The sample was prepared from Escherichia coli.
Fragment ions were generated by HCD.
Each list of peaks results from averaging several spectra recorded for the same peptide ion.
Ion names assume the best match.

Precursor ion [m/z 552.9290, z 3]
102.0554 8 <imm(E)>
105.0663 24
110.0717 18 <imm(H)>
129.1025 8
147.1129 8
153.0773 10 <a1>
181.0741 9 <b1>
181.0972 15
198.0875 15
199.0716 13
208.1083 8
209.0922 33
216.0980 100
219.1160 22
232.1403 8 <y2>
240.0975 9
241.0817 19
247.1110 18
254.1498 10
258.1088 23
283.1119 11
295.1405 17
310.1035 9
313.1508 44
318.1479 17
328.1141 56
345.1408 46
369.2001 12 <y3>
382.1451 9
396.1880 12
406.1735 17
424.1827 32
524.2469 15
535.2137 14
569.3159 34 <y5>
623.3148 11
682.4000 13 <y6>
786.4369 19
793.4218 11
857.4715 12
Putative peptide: [Carbamyl]-HYTAADGSEISLHGR
Probability correct: 90%
Mods: carbamylation on the N-terminus; Chemical formula: C69H105N23O25; Bond coverage: 5 of 14; Protein's organism: Escherichia coli